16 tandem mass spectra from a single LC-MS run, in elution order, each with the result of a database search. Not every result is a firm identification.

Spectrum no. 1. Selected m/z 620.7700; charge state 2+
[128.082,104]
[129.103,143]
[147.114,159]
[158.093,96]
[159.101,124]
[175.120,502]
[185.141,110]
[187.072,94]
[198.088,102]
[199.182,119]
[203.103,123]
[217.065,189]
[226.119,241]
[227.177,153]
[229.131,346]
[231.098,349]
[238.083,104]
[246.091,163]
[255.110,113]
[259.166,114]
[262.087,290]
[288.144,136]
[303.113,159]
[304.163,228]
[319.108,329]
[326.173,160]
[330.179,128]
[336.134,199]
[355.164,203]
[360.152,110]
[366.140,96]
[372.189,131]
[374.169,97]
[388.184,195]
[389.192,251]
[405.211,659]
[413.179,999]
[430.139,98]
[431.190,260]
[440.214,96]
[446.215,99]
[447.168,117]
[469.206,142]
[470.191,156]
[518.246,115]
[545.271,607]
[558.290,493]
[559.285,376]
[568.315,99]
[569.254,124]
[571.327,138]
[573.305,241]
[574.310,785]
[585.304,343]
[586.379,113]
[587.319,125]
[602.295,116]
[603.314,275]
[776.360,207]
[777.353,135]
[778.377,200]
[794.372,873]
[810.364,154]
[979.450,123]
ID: no reliable match

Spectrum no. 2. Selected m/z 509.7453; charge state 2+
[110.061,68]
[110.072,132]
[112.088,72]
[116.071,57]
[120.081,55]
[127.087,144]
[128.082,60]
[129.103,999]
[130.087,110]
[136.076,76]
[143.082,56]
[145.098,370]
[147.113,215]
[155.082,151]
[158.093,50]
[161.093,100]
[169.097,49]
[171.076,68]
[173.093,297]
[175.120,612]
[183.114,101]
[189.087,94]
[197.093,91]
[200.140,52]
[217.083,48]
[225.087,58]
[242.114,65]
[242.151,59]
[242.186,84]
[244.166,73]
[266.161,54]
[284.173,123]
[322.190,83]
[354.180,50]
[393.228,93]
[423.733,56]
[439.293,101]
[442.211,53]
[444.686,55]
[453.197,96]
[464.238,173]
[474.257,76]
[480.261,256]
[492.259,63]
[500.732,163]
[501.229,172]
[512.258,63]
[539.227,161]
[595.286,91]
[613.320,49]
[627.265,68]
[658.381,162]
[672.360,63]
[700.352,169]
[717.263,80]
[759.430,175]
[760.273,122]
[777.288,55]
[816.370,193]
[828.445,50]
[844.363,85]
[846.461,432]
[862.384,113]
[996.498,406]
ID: LKC[Carbamidomethyl]DSAFR + a sodium ion in place of a proton (+21.982 Da) (site open) [strong, 90%]
Protein's organism: Homo sapiens
Peak annotations:
- 112.088: Imm-R-NH3
- 120.081: Imm-F
- 158.093: y1-NH3
- 175.120: y1
- 242.186: b2
- 322.190: y2
- 393.228: y3
- 444.686: y7-NH3^2
- 453.197: y7^2
- 480.261: y4
- 500.732: parent-H2O^2
- 501.229: parent-NH3^2
- 539.227: b4
- 760.273: y6-NH3
- 777.288: y6
- 816.370: a7
- 844.363: b7

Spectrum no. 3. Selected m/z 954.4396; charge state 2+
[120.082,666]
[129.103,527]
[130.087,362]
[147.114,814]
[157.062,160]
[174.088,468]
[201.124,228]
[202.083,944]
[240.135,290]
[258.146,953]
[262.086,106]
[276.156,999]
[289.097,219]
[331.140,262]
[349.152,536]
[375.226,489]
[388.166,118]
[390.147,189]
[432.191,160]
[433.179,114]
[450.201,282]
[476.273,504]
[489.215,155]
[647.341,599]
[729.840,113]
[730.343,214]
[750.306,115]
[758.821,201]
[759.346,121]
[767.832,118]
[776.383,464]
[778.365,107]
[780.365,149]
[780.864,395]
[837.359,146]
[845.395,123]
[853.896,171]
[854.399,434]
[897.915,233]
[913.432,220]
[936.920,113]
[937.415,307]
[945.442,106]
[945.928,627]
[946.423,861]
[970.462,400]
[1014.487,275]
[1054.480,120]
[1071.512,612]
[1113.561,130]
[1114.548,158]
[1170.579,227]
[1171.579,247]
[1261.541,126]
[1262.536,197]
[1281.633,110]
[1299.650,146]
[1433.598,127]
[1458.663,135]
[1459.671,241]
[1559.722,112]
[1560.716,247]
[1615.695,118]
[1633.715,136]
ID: NSFTC[Carbamidomethyl]QVTH[Carbamidomethyl]EGNTVEK [moderate, 75%]
Peak annotations:
- 120.082: Imm-F
- 129.103: y1-H2O
- 130.087: y1-NH3
- 147.114: y1
- 174.088: a2
- 201.124: int VT
- 202.083: b2
- 258.146: y2-H2O
- 262.086: int TC[Carbamidomethyl]
- 276.156: y2
- 289.097: int C[Carbamidomethyl]Q
- 331.140: b3-H2O
- 349.152: b3
- 375.226: y3
- 388.166: int C[Carbamidomethyl]QV
- 390.147: int TC[Carbamidomethyl]Q
- 432.191: b4-H2O
- 433.179: b4-NH3
- 450.201: b4
- 476.273: y4
- 489.215: int TC[Carbamidomethyl]QV
- 647.341: y6
- 729.840: y12^2
- 758.821: b13-NH3^2
- 776.383: y7
- 780.365: y13^2
- 837.359: b7
- 853.896: y14^2
- 945.928: parent-NH3^2
- 946.423: parent-NH3^2 isotope
- 970.462: y8
- 1054.480: y9-NH3
- 1071.512: y9
- 1170.579: y10
- 1171.579: y10 isotope
- 1261.541: b10
- 1458.663: y12
- 1559.722: y13
- 1615.695: b14-NH3

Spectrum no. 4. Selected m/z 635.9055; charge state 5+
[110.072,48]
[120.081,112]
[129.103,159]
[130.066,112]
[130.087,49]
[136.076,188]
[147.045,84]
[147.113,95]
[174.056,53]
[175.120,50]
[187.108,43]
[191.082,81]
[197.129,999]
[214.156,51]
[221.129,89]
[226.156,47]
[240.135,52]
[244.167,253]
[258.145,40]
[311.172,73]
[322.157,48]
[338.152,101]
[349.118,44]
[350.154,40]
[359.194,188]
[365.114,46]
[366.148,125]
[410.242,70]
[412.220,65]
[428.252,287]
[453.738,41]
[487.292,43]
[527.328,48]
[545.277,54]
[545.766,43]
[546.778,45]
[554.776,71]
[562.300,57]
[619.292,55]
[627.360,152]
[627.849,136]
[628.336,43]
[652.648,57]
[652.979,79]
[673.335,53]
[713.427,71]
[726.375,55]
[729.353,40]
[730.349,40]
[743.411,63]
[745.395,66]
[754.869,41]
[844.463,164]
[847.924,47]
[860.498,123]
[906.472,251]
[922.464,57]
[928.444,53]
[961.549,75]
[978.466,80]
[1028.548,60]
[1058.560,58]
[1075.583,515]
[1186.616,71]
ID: KETWQQGNTFTC[Carbamidomethyl]SVLHEGLHNH[Carbamidomethyl]HTEK [very weak, 10%]; alternatively KETWQQGNTFTC[Carbamidomethyl]SVLHEGLHNHH[Carbamidomethyl]TEK [very weak, 10%]; alternatively KETWQQGNTFTC[Carbamidomethyl]SVLHEGLH[Carbamidomethyl]NHHTEK [very weak, 10%]; alternatively KETWQQGNTFTC[Carbamidomethyl]SVLH[Carbamidomethyl]EGLHNHHTEK [very weak, 5%]
The doubt is over which residue is modified.
Peak annotations (top candidate):
- 110.072: Imm-H
- 120.081: Imm-F
- 129.103: y1-H2O
- 130.066: y2-NH3^2
- 130.087: y1-NH3
- 147.113: y1
- 240.135: b2-H2O
- 258.145: b2
- 359.194: b3
- 545.277: b4
- 652.648: y16^3
- 652.979: y16^3 isotope
- 673.335: b5
- 754.869: y12^2
- 847.924: y14^2
- 978.466: y16^2

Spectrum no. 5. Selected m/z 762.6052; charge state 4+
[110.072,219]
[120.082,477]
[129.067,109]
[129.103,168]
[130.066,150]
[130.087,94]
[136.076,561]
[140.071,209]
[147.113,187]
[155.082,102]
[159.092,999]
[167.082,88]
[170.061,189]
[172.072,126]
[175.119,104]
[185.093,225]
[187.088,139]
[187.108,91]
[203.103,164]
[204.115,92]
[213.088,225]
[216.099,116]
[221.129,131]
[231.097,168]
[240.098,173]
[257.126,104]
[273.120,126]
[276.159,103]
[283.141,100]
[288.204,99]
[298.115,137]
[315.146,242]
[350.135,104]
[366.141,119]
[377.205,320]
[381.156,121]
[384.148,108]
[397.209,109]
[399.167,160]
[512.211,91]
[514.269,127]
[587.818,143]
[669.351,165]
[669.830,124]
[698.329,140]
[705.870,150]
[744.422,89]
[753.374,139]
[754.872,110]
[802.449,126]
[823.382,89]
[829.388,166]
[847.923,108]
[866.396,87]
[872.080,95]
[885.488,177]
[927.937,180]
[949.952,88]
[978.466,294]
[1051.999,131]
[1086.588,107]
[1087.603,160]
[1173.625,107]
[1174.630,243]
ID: ETWQQGNTFTC[Carbamidomethyl]SVLHEGLHNH[Carbamidomethyl]HTEK [very weak, 10%]; alternatively ETWQQGNTFTC[Carbamidomethyl]SVLHEGLH[Carbamidomethyl]NHHTEK [very weak, 10%]; alternatively ETWQQGNTFTC[Carbamidomethyl]SVLH[Carbamidomethyl]EGLHNHHTEK [very weak, 10%]
The doubt is over which residue is modified.
Peak annotations (top candidate):
- 110.072: Imm-H
- 120.082: Imm-F
- 129.103: y1-H2O
- 130.066: y2-NH3^2
- 130.087: y1-NH3
- 147.113: y1
- 159.092: Imm-W
- 172.072: int GN
- 187.108: int SV
- 203.103: a2
- 213.088: b2-H2O
- 216.099: int NT
- 231.097: b2
- 257.126: int QQ
- 273.120: int GNT
- 276.159: y2
- 315.146: int WQ
- 377.205: y3
- 399.167: b3-H2O
- 514.269: y4
- 698.329: y11^2
- 754.872: y12^2
- 847.923: y14^2
- 927.937: y15^2
- 978.466: y16^2
- 1051.999: y17^2

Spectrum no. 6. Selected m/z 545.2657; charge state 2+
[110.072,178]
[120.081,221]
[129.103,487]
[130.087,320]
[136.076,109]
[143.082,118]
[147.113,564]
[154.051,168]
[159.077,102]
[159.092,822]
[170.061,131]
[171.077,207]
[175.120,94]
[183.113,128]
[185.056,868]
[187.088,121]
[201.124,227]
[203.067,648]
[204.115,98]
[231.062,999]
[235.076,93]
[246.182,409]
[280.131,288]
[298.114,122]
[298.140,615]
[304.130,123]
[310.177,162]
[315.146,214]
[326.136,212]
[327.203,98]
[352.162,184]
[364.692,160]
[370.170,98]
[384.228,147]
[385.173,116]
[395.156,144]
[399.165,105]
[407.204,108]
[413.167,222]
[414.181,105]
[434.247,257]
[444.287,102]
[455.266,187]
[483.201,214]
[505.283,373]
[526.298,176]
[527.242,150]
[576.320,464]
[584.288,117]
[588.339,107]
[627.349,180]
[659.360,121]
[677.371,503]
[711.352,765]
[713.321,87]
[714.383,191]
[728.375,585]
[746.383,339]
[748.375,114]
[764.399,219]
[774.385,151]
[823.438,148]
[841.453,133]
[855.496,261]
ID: DDIS[Dehydrated]TAAGMVK [weak, 45%]; alternatively DDIST[Dehydrated]AAGMVK [very weak, 10%]; alternatively D[Dehydrated]DISTAAGMVK [very weak, 10%]; alternatively DD[Dehydrated]ISTAAGMVK [very weak, 10%]
The doubt is over which residue is modified.
Peak annotations (top candidate):
- 129.103: y1-H2O
- 130.087: y1-NH3
- 143.082: int AA
- 147.113: y1
- 171.077: int S[Dehydrated]T
- 183.113: int IS[Dehydrated]
- 203.067: a2
- 231.062: b2
- 246.182: y2
- 280.131: int DIS[Dehydrated]-H2O
- 298.140: int DIS[Dehydrated]
- 326.136: b3-H2O
- 364.692: y8-H2O^2
- 385.173: a4
- 395.156: b4-H2O
- 413.167: b4
- 434.247: y4
- 505.283: y5
- 576.320: y6
- 659.360: y7-H2O
- 677.371: y7
- 713.321: b8
- 728.375: y8-H2O
- 746.383: y8
- 841.453: y9-H2O

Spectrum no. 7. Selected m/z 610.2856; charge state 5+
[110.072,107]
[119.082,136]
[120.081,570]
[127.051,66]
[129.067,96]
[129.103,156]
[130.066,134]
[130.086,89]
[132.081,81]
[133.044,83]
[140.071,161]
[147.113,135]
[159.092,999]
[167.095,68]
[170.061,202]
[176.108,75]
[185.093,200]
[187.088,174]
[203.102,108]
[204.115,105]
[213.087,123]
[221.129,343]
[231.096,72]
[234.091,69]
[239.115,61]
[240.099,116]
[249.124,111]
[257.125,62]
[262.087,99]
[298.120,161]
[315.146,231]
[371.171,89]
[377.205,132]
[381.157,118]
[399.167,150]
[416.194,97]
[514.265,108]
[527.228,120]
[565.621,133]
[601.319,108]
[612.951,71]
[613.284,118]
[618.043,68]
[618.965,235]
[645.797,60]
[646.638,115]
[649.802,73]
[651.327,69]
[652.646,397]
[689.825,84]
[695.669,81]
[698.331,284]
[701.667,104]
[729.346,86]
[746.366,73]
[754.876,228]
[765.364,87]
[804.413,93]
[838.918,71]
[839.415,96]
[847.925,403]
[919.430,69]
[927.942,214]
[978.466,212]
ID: ETWQQGNTFTC[Carbamidomethyl]SVLHEGLH[Carbamidomethyl]NHHTEK [very weak, 35%]; alternatively ETWQQGNTFTC[Carbamidomethyl]SVLH[Carbamidomethyl]EGLHNHHTEK [very weak, 30%]; alternatively ETWQQGNTFTC[Carbamidomethyl]SVLHE[Carbamidomethyl]GLHNHHTEK [very weak, 10%]
The doubt is over which residue is modified.
Peak annotations (top candidate):
- 110.072: Imm-H
- 120.081: Imm-F
- 129.103: y1-H2O
- 130.086: y1-NH3
- 133.044: Imm-C(cam)
- 147.113: y1
- 159.092: Imm-W
- 203.102: a2
- 213.087: b2-H2O
- 231.096: b2
- 234.091: int TC[Carbamidomethyl]-CO
- 239.115: int HT
- 249.124: y4-NH3^2
- 257.125: int QQ
- 262.087: int TC[Carbamidomethyl]
- 315.146: int WQ
- 377.205: y3
- 399.167: b3-H2O
- 416.194: int TWQ
- 514.265: y4
- 527.228: b4-H2O
- 565.621: y14^3
- 618.965: y15^3
- 651.327: y5
- 652.646: y16^3
- 689.825: y11-NH3^2
- 698.331: y11^2
- 701.667: y17^3
- 746.366: y12-NH3^2
- 754.876: y12^2
- 765.364: y6
- 804.413: y13^2
- 838.918: y14-H2O^2
- 839.415: y14-NH3^2
- 847.925: y14^2
- 919.430: y15-NH3^2
- 927.942: y15^2
- 978.466: y16^2

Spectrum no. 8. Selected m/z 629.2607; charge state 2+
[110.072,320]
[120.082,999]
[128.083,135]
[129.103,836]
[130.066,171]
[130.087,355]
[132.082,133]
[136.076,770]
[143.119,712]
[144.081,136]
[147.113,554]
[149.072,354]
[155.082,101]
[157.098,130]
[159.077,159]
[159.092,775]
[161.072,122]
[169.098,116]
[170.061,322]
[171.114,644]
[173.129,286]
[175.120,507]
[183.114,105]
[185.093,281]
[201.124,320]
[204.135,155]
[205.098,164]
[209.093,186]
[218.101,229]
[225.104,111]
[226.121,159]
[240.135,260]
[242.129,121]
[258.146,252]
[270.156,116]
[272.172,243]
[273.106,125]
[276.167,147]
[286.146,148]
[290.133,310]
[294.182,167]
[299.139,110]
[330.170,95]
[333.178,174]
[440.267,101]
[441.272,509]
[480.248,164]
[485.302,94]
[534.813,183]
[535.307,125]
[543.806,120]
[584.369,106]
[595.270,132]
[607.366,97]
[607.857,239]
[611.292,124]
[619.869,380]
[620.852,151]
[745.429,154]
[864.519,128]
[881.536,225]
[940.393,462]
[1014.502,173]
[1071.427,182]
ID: WMSEEDFE[Carbamidomethyl]K [moderate, 75%]
Peak annotations:
- 120.082: Imm-F
- 129.103: y1-H2O
- 130.087: y1-NH3
- 147.113: y1
- 159.092: Imm-W
- 290.133: a2
- 333.178: y2
- 480.248: y3
- 595.270: y4
- 940.393: y7
- 1071.427: y8

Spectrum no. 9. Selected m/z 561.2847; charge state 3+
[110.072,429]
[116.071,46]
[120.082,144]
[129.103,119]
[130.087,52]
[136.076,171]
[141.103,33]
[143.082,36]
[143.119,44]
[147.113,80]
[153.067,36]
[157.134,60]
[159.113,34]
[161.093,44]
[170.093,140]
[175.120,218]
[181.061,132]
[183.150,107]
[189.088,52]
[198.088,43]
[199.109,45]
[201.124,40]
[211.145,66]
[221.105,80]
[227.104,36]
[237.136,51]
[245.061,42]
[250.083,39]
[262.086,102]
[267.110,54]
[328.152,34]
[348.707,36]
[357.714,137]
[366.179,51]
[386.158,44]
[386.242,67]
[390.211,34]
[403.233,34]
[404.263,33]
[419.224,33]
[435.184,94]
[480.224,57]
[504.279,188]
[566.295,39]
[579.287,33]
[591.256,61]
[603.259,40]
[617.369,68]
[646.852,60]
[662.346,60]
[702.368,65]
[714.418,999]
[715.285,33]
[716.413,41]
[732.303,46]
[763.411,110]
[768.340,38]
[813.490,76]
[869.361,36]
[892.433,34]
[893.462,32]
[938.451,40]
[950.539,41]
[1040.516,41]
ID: unknown

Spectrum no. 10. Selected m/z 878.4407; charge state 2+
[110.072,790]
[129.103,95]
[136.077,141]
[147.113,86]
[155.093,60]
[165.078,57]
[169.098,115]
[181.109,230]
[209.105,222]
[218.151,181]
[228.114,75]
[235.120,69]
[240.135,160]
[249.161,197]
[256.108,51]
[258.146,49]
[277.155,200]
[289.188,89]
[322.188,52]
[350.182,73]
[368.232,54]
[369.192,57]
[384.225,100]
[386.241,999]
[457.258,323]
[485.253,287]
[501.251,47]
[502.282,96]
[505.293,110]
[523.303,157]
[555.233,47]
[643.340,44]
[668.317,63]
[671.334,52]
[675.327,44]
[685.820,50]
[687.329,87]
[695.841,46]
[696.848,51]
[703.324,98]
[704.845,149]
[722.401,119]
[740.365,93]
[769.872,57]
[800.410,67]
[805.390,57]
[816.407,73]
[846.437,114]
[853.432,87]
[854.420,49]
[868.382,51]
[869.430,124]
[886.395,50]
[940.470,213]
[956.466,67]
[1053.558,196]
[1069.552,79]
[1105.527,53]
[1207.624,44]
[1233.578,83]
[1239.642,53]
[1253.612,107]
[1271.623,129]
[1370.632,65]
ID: YLAHW[Dioxidation]LSMAQHPAAK [strong, 90%]
Error: +6.0 ppm; Backbone bonds with an ion: 13 of 14; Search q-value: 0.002; Protein's organism: Homo sapiens
Peak annotations:
- 110.072: Imm-H
- 129.103: y1-H2O
- 136.077: Imm-Y
- 147.113: y1
- 169.098: int PA
- 181.109: int AH-CO
- 209.105: int AH
- 218.151: y2
- 235.120: int HP
- 240.135: int PAA
- 249.161: a2
- 277.155: b2
- 289.188: y3
- 322.188: int LAH
- 368.232: y4-H2O
- 386.241: y4
- 457.258: a4
- 485.253: b4
- 523.303: y5
- 675.327: a5
- 685.820: b11^2
- 695.841: y12-H2O^2
- 703.324: b5
- 704.845: y12^2
- 722.401: y7
- 740.365: y13^2
- 769.872: b13^2
- 805.390: b14^2
- 816.407: b6
- 853.432: y8
- 869.430: parent-H2O^2
- 940.470: y9
- 1053.558: y10
- 1105.527: b9
- 1233.578: b10
- 1253.612: y11-H2O
- 1271.623: y11
- 1370.632: b11

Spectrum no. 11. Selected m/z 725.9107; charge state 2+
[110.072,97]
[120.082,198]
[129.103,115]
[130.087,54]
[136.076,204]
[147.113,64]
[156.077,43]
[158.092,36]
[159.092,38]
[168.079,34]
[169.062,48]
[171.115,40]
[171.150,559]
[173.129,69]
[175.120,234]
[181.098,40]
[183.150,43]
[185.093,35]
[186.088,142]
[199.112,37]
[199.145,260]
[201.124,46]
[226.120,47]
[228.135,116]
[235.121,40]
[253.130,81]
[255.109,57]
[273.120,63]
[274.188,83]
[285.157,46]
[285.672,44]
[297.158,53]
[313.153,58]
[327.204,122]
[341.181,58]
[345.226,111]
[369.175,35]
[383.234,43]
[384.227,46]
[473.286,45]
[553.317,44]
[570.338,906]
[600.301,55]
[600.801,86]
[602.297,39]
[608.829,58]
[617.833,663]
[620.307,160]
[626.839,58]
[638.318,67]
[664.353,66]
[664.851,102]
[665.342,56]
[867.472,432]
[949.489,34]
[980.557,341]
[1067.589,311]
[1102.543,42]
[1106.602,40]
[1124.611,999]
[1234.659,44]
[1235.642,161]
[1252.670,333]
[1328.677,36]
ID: VVQGSLDS[Dehydrated]LPQAVR [weak, 45%]; alternatively VVQGSLD[Dehydrated]SLPQAVR [weak, 40%]
The doubt is over which residue is modified.
Protein's organism: Homo sapiens
Peak annotations (top candidate):
- 158.092: y1-NH3
- 171.115: int AV
- 171.150: a2
- 173.129: int SL-CO
- 175.120: y1
- 186.088: int QG
- 199.145: b2
- 201.124: int SL
- 226.120: int PQ
- 228.135: int VQ
- 255.109: int QGS-H2O
- 273.120: int QGS
- 274.188: y2
- 285.157: int VQG
- 297.158: int PQA
- 327.204: b3
- 345.226: y3
- 384.227: b4
- 473.286: y4
- 553.317: y5-NH3
- 570.338: y5
- 617.833: y12-H2O^2
- 626.839: y12^2
- 867.472: y8
- 980.557: y9
- 1067.589: y10
- 1124.611: y11
- 1234.659: y12-H2O
- 1235.642: y12-NH3
- 1252.670: y12

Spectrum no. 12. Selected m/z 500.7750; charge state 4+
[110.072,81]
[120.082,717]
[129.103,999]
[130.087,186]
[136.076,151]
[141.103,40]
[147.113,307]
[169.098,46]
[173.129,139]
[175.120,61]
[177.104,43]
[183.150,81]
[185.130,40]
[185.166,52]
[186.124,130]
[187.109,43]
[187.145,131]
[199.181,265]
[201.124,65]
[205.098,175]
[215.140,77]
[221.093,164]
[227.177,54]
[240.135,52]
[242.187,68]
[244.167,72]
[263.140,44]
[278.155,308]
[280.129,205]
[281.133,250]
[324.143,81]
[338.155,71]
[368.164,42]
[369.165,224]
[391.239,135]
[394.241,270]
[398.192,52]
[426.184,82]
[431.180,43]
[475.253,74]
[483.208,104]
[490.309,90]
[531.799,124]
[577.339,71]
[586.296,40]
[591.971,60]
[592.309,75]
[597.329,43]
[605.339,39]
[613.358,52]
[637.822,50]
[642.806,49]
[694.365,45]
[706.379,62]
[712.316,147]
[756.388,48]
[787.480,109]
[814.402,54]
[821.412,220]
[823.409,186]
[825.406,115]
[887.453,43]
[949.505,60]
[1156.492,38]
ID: IIKEEIN[Ammonia-loss]DIKDTDVIMK [moderate, 75%]
Peak annotations:
- 129.103: y1-H2O
- 130.087: y1-NH3
- 147.113: y1
- 199.181: a2
- 227.177: b2
- 278.155: y2
- 391.239: y3
- 431.180: int DTDV
- 475.253: y8^2
- 490.309: y4
- 531.799: y9^2
- 591.971: y15^3
- 592.309: y15^3 isotope
- 605.339: y5
- 613.358: b5
- 637.822: y11^2
- 694.365: y12^2
- 706.379: y6
- 814.402: y14-H2O^2
- 821.412: y7
- 823.409: y14^2
- 887.453: y15^2
- 949.505: y8

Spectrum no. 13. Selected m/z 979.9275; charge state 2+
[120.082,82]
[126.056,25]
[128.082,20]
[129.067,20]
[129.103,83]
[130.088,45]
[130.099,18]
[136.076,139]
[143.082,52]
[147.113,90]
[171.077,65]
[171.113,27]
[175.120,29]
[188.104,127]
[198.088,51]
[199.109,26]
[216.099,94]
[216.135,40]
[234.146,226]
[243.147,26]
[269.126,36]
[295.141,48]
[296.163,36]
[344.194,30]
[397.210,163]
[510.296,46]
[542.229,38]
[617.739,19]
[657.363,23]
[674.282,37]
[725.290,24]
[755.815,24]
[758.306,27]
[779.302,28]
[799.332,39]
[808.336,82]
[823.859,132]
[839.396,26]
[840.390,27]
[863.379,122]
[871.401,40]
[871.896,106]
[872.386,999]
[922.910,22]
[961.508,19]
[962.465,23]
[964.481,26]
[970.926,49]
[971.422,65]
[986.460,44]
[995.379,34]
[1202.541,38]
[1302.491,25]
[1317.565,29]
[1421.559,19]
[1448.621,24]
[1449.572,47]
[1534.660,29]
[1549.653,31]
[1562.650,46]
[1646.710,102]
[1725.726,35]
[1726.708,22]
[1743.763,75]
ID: NTPPTMDTDGSYFLYSK with a sodium ion in place of a proton (+21.982 Da); the site is not settled [strong, 90%]
Peak annotations:
- 120.082: Imm-F
- 129.103: y1-H2O
- 130.088: y1-NH3
- 136.076: Imm-Y
- 147.113: y1
- 171.113: int TP-CO
- 188.104: a2
- 198.088: b2-H2O
- 199.109: int TP
- 216.099: b2
- 216.135: y2-H2O
- 234.146: y2
- 295.141: b3-H2O
- 296.163: int TPP
- 397.210: y3
- 510.296: y4
- 542.229: int PPTMD
- 657.363: y5
- 823.859: y14^2
- 863.379: y15-H2O^2
- 872.386: y15^2
- 922.910: y16^2
- 964.481: y8
- 970.926: parent-H2O^2
- 971.422: parent-NH3^2
- 995.379: b9
- 1202.541: y10
- 1302.491: b12
- 1317.565: y11
- 1448.621: y12
- 1449.572: b13
- 1534.660: a14
- 1549.653: y13
- 1562.650: b14
- 1646.710: y14
- 1725.726: b15
- 1743.763: y15

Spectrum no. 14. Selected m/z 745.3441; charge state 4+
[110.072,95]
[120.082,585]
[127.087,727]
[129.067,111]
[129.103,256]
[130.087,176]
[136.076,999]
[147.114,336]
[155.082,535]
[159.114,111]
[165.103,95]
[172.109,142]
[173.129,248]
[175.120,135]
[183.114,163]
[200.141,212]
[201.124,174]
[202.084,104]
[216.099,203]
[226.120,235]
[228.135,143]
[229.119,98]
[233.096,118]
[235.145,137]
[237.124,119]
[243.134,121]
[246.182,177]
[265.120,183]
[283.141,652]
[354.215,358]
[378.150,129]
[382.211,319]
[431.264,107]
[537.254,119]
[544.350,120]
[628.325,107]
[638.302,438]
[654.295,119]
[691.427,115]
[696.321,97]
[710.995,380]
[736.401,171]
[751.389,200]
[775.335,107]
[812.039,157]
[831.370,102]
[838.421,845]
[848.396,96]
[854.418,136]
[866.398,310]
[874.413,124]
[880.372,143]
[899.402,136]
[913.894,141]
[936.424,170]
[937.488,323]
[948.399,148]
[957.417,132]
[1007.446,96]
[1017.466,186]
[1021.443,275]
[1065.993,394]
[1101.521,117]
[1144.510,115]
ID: GPQVYTMAPPKEEMTQSQVSITC[Carbamidomethyl]MVK + a calcium ion in place of two protons (+37.947 Da) (site open) [strong, 90%]
Peak annotations:
- 127.087: a2
- 129.103: y1-H2O
- 130.087: y1-NH3
- 136.076: Imm-Y
- 147.114: y1
- 155.082: b2
- 173.129: int SI-CO
- 183.114: int SI-H2O
- 200.141: int QV-CO
- 201.124: int SI
- 216.099: int QS
- 226.120: int PQ
- 228.135: int QV
- 233.096: int TM
- 237.124: int YT-CO
- 246.182: y2
- 265.120: int YT
- 283.141: b3
- 354.215: a4
- 382.211: b4
- 537.254: y4
- 638.302: y5
- 710.995: y18^3
- 751.389: y6
- 812.039: y21^3
- 831.370: b8-NH3
- 838.421: y7
- 848.396: b8
- 866.398: y22^3
- 899.402: y23^3
- 913.894: b16^2
- 937.488: y8
- 948.399: b17-H2O^2
- 957.417: b17^2
- 1017.466: y17^2
- 1021.443: b18^2
- 1065.993: y18^2
- 1101.521: y19^2

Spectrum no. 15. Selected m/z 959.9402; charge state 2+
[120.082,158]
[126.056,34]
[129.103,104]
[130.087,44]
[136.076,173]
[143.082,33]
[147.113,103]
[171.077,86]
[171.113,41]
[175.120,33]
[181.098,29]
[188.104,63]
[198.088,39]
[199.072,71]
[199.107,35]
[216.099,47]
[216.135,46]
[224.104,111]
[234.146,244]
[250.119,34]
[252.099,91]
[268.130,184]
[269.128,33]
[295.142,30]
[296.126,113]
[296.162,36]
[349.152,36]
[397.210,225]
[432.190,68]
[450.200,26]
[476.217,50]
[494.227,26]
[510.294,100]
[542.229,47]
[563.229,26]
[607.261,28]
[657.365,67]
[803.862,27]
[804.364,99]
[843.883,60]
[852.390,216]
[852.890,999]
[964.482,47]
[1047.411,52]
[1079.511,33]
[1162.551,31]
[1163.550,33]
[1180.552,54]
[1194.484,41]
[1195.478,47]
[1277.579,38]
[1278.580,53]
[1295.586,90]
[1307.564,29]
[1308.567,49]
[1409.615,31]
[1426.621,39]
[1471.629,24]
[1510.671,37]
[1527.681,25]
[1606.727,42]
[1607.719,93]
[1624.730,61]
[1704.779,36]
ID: unknown

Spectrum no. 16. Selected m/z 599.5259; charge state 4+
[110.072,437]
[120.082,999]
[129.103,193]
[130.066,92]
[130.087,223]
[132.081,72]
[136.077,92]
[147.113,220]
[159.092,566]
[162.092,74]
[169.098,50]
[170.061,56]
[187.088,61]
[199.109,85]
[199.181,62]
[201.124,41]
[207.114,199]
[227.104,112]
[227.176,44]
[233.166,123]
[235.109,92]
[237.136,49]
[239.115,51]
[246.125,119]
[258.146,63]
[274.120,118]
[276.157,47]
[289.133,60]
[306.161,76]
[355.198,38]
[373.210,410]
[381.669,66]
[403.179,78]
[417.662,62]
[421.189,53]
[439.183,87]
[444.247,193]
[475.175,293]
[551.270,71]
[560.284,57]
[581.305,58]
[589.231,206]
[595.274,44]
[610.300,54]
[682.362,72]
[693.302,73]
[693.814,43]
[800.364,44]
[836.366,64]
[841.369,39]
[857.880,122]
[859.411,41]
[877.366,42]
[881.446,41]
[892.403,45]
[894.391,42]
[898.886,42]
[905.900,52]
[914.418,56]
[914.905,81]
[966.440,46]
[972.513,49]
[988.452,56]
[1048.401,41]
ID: FSWFIDDVEVHTAQTHAPEK and a calcium ion in place of two protons (+37.947 Da), position not fixed by the fragments [strong, 90%]
Peak annotations:
- 110.072: Imm-H
- 120.082: Imm-F
- 129.103: y1-H2O
- 130.066: y2-NH3^2
- 130.087: y1-NH3
- 147.113: y1
- 159.092: Imm-W
- 169.098: int AP
- 199.109: int PE-CO
- 207.114: a2
- 227.104: int PE
- 235.109: b2
- 237.136: int VH
- 239.115: int HT
- 246.125: int SW-CO
- 258.146: y2-H2O
- 274.120: int SW
- 276.157: y2
- 355.198: y3-H2O
- 373.210: y3
- 403.179: b3-H2O
- 421.189: b3
- 444.247: y4
- 560.284: y10^2
- 581.305: y5
- 595.274: parent-NH3^4
- 682.362: y6
- 800.364: y14^2
- 857.880: y15^2
- 881.446: y8
- 898.886: b15-H2O^2
- 905.900: y16-NH3^2
- 914.418: y16^2

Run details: Origin (species): Homo sapiens. The digestion used trypsin. MS instrument: Q Exactive | fragmentation: HCD.